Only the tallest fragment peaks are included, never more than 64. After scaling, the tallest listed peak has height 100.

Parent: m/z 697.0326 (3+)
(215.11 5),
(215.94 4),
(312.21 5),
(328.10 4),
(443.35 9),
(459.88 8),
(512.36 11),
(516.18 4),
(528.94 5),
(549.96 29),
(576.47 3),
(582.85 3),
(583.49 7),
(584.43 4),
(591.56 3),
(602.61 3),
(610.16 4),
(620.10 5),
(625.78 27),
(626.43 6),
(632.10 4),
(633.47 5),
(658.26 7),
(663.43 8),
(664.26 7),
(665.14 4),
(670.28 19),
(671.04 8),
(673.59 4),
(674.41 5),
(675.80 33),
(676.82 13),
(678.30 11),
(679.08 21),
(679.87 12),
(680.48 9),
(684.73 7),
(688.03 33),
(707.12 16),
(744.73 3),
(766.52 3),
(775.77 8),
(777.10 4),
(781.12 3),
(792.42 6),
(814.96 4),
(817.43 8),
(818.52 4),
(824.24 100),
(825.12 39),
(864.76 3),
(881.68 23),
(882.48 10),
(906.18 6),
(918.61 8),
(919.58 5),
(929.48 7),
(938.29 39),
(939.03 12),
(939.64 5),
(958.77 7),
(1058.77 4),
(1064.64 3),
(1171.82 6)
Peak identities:
mz,ion
312.21,y2
512.36,y4
583.49,y5
670.28,y6
817.43,y7
918.61,y8
459.88,y8++
707.12,y13++
775.77,y14++
824.24,y15++
549.96,y15+++
881.68,y16++
938.29,y17++
625.78,y17+++
215.11,b2
443.35,b4
1171.82,b11
818.52,y7 iso1
919.58,y8 iso1
Plausible peptides:
1. TLLDPHPNAVITM(+15.99)SATVHR: 99%
Chemical formula: C90H149N27O28S; Calculated mass: 2088.0786 Da; Precursor mass error: -1.3 ppm; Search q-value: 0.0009; Taxon: Acanthamoeba castellanii; Precursor neutral mass: 2088.076 Da

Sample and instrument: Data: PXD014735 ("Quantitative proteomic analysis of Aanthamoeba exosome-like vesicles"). Sample species: Acanthamoeba castellanii. Experimental condition: strain: ATCC 30010; material: extracellular vesicles from culture supernatant; medium: PYG medium (proteose peptone yeast extract glucose); extract: exosome-like vesicle protein, trypsin digest, desalted. Protein cleavage by trypsin. Setup: LTQ Orbitrap, CID. Fragment masses are of low resolution, good to about 0.5 m/z.